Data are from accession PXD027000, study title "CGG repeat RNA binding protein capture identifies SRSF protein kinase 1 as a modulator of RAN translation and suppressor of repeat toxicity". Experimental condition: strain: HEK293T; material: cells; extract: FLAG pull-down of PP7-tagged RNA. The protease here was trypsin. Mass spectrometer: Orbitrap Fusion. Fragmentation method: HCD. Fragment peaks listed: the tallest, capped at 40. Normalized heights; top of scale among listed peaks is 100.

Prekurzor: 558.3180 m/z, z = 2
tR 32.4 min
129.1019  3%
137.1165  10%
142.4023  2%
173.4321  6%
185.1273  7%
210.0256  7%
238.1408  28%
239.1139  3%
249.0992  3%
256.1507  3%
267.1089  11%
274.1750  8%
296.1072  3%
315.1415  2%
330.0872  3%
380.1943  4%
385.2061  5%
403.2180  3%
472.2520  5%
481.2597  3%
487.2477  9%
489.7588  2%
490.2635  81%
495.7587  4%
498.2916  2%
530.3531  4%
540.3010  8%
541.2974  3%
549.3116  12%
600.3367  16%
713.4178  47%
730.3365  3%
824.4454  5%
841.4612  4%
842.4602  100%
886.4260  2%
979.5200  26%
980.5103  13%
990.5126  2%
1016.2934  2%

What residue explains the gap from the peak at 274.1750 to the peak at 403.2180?
The gap amounts to 129.0430; the matching residue is glutamate (E) at residue mass 129.0426.

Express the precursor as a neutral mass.
The value is 1114.621 Da, the product of (m/z − 1.00728) and 2.

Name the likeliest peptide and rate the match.
* K[Label:13C(6)15N(2)]HELLNSTR[Label:13C(6)15N(4)] [firm, 99%]

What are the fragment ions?
185.1273	y1
239.1139	internal-HE-CO
249.0992	internal-HE-H2O
267.1089	internal-HE
274.1750	b2
380.1943	internal-HEL
385.2061	b3-H2O
403.2180	b3
481.2597	y8-H2O^2
487.2477	y4
490.2635	y8^2
498.2916	b4-H2O
549.3116	parent-H2O^2
600.3367	y5
713.4178	y6
824.4454	y7-H2O
842.4602	y7
979.5200	y8

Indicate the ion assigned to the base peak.
That peak, m/z 842.4602, is y7: the last 7 residues (ELLNSTR), charge 1+.